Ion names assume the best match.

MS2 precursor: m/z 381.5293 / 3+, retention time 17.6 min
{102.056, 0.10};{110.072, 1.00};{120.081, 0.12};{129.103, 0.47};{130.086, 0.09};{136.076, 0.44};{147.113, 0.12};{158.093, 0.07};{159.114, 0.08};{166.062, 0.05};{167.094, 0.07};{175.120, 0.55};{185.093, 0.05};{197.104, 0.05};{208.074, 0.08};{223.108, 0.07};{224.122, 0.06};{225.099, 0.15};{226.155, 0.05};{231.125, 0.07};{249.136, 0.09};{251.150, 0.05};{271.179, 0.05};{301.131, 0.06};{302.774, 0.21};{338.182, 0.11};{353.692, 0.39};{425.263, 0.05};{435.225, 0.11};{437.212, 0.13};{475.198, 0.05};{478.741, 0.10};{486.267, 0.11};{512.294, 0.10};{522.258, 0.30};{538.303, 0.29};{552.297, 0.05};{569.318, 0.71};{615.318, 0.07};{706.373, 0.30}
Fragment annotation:
ion	m/z
y(1)+ +R	175.120
y(3)+ +LH	425.263
y(4)+ +S	512.294
y(5)+ +G	569.318
y(6)+ +H	706.373
y(6)++	353.692
y(7)++ +Y	435.225
y(8)++ +S	478.741
y(9)++ +S	522.258
y(1)-NH3+	158.093
y(5)-NH3+	552.297
a(2)+	159.114
int. LH	251.150
int. YH	301.131
int. SLH	338.182
int. SSYH	475.198
Imm-H	110.072
Imm-Y	136.076
Suggested sequence: VSSYHGSLHR (prob. 99%)
Molecular formula: C49H75N17O15 | Theoretical neutral mass: 1141.5629 Da | Precursor error: +2.8 ppm | Share of listed intensity explained: 64%

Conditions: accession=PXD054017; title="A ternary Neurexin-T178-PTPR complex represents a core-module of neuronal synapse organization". The study's record names Mus musculus and Rattus norvegicus. The proteins had been digested by trypsin. Fragmentation was done with HCD.